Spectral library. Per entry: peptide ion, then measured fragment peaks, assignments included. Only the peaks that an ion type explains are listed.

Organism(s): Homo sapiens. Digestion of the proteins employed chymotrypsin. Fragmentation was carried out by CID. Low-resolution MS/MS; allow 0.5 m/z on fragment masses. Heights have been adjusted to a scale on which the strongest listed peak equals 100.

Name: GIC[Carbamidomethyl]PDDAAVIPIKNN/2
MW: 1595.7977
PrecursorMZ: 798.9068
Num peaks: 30
331.2 3 b3
375.2 5 y3
488.3 2 y4
568.3 8 y5-17
569.3 2 y5-17 13C
585.4 100 y5
586.3 14 y5 13C
633.9 4 y12^2+
658.3 3 b6
698.4 23 y6
699.3 4 y6 13C
714.0 33 y13^2+
729.3 5 b7
780.5 2 y7-17
868.6 3 y8
869.5 1 y8 13C
881.4 4 b9-18
899.4 22 b9
900.4 4 b9 13C
939.6 4 y9
984.5 4 a10
994.5 10 b10-18
995.4 2 b10-18 13C
1012.5 92 b10
1013.5 17 b10 13C
1222.6 8 b12
1223.6 1 b12 13C
1266.7 16 y12
1267.7 4 y12 13C
1350.7 1 b13
Match probability: 0.99

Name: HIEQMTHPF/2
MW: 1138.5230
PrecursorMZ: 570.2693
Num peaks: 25
223.2 23 a2
251.1 30 b2
263.2 69 y2
362.2 11 b3-18
382.2 4 y3-18
400.2 7 y3
439.3 30 b7^2+
508.3 7 b4
561.2 56 p-18^2+
632.3 5 y5
639.4 9 b5
722.3 13 b6-18
723.2 4 b6-18 13C
740.3 19 b6
741.2 4 b6 13C
760.4 12 y6
849.4 16 a7
859.4 32 b7-18
871.4 10 y7-18
877.4 100 b7
878.5 24 b7 13C
889.4 98 y7
890.4 23 y7 13C
1002.5 25 y8
1003.5 6 y8 13C
Match probability: 0.99